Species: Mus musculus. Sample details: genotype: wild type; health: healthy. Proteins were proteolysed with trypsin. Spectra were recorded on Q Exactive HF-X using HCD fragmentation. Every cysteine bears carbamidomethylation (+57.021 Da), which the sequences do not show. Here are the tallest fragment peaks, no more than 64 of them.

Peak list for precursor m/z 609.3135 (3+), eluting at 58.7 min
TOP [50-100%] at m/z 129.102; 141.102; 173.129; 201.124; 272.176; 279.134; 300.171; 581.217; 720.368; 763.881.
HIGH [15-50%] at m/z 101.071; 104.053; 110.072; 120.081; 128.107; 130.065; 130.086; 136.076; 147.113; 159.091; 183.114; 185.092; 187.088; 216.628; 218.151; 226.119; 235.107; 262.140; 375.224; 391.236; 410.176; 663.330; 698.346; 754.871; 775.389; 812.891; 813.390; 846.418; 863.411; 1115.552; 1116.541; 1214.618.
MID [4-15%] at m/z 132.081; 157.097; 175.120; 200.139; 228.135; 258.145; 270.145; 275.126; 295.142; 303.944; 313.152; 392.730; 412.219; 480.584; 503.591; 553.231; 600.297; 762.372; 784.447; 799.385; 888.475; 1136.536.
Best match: LWSPQVSEDGKAHPFK [probable, 90%]
Calculated monoisotopic mass: 1824.9159 Da
Error: +1.5 ppm
Intensity explained: 40%
Cleavages seen: 7 of 15
Precursor neutral mass: 1824.919 Da
Assignments: 147.113 y1, 391.236 y3, 784.447 y7, 392.730 y7++, 1115.552 y10, 1214.618 y11, 720.368 y13++, 480.584 y13+++, 763.881 y14++, 300.171 b2, 129.102 y1-H2O, 130.086 y1-NH3, 663.330 y12-NH3++, 272.176 a2, 295.142 int(SPQ-H2O), 313.152 int(SPQ), 412.219 int(SPQV), 101.071 immonium Q, 110.072 immonium H, 120.081 immonium F, 159.091 immonium W